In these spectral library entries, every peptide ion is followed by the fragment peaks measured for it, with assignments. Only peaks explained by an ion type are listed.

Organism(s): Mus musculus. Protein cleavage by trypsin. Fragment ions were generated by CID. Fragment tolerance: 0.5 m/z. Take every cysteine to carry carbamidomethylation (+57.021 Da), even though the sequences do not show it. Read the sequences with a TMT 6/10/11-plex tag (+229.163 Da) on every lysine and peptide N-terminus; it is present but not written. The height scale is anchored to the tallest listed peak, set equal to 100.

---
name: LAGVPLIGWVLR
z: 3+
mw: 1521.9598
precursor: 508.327
ms2:
  175.1: 3  # y1
  288.2: 12  # y2
  372.2: 10  # y6^2+
  387.1: 7  # y3
  390.8: 21  # b6^2+
  447.3: 100  # b7^2+
  471.2: 2  # b3
  475.8: 54  # b8^2+
  477.3: 57  # y8^2+
  568.9: 12  # b9^2+
  570.2: 29  # b4
  571.2: 3  # b4 M+1
  573.2: 24  # y4
  574.2: 5  # y4 M+1
  618.4: 30  # b10^2+
  630.2: 65  # y5
  631.2: 9  # y5 M+1
  674.9: 21  # b11^2+
  743.2: 10  # y6
  744.2: 3  # y6 M+1
  780.4: 16  # b6
  781.5: 3  # b6 M+1
  953.4: 2  # y8
ID confidence: almost certain, 99%